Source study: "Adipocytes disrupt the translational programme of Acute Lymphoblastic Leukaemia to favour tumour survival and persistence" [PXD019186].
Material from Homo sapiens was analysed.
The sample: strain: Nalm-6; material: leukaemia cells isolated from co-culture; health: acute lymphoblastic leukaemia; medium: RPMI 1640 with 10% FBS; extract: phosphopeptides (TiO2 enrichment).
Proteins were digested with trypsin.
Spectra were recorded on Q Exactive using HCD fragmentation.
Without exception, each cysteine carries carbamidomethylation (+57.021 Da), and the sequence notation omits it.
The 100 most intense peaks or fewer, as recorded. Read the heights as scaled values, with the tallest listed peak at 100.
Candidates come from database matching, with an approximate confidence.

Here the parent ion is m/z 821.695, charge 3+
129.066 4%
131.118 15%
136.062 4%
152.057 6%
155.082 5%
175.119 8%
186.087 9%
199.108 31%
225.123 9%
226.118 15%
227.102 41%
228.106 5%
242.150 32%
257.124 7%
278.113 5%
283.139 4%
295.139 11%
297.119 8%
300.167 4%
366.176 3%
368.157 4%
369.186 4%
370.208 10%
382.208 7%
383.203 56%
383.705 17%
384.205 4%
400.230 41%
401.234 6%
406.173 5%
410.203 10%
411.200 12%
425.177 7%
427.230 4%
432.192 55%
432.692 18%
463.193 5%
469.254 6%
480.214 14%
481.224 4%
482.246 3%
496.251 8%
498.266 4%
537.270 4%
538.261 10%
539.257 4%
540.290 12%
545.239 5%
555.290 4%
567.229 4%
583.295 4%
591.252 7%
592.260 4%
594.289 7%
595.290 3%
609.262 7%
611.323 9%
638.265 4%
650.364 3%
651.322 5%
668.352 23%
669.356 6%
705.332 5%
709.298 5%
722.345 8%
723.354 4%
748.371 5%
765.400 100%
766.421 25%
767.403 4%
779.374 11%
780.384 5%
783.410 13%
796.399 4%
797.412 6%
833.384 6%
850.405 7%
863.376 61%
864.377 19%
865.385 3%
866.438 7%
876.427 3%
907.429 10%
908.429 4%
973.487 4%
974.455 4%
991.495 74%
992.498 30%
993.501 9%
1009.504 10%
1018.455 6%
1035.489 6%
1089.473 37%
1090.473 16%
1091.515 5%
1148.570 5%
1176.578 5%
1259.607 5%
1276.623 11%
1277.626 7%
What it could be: {"LQQGAGLES(ph)PQGQPEPGAAS(ph)PQR": "99%"}
Molecular formula: C96H157N31O41P2
Monoisotopic mass: 2462.0628 Da
Share of listed intensity explained: 74%
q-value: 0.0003
Protein's organism: Homo sapiens
Observed mass: 2462.063 Da
Residues whose order the peaks leave open: L1-Q2, L7-E8, S9-G12, P14-E15, P16-G17, P21-Q22
Peak annotations:
y1: 175.12
y3: 400.23
y4: 567.23
y5: 638.27
y6: 709.30
y8: 863.38
y8²⁺: 432.19
y10: 1089.47
y10²⁺: 545.24
y11²⁺: 609.26
b2: 242.15
b3: 370.21
b4: 427.23
b5: 498.27
b6: 555.29
b8: 797.41
y3-NH3: 383.20
y4-H3PO4: 469.25
y5-H3PO4: 540.29
y6-H3PO4: 611.32
y7-H3PO4: 668.35
y8-H3PO4: 765.40
y10-H3PO4: 991.50
y10-H3PO4²⁺: 496.25
y12-H3PO4: 1176.58
b2-NH3: 225.12
b4-NH3: 410.20
b6-NH3: 538.26
b7-H2O: 650.36
b9-H3PO4: 866.44
b12-H3PO4: 1148.57
b13-H3PO4: 1276.62
int(GA): 129.07
int(PG): 155.08
int(QG): 186.09
int(PE-CO): 199.11
int(PQ): 226.12
int(PE): 227.10
int(QQ): 257.12
int(PQG): 283.14
int(PQGQ): 411.20
int(PE) 13C: 228.11
y3-NH3 13C: 384.21
y3 13C: 401.23
y8²⁺ 13C: 432.69
y7-H3PO4 13C: 669.36
y8 13C: 864.38
y8 13C2: 865.39
y10-H3PO4 13C: 992.50
y10-H3PO4 13C2: 993.50
y10 13C: 1090.47
b13-H3PO4 13C: 1277.63